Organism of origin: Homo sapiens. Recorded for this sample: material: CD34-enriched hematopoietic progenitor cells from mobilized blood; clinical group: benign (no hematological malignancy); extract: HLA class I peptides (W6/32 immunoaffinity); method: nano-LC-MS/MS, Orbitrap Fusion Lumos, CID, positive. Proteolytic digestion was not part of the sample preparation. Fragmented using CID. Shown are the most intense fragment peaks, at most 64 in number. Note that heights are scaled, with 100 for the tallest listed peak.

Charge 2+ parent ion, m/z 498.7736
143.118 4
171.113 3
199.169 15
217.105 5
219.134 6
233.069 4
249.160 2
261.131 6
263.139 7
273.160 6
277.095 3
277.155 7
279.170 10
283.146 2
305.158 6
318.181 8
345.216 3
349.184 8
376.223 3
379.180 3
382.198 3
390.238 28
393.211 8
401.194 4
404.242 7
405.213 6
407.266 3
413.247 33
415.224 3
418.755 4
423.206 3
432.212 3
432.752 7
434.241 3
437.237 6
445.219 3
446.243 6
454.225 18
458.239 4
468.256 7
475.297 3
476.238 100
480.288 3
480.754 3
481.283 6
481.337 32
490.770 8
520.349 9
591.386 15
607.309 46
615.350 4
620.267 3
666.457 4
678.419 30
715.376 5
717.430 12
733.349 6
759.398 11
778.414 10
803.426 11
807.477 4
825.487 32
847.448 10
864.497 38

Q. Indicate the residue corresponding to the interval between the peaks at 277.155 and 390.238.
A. The separation is 113.083, consistent with leucine or isoleucine (L/I) at residue mass 113.084.

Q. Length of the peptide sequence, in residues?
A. Residues: 9.

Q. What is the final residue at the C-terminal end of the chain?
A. Residue: leucine or isoleucine (L/I).

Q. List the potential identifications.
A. YLLPAGYSL
Conf.: 99%
Runners-up: nothing close

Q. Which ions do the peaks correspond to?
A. y2 = 219.134, a2 = 249.160, b2 = 277.155, y3 = 382.198, b3 = 390.238, y6 = 607.309, b6 = 615.350, b7 = 778.414
Probably mixed in: GLFSAKLFL (2+), giving b2 = 171.113, y2 = 279.170, b3 = 318.181, b4 = 405.213, y4 = 520.349, y5 = 591.386, y6 = 678.419, b7 = 717.430, y7 = 825.487, b8 = 864.497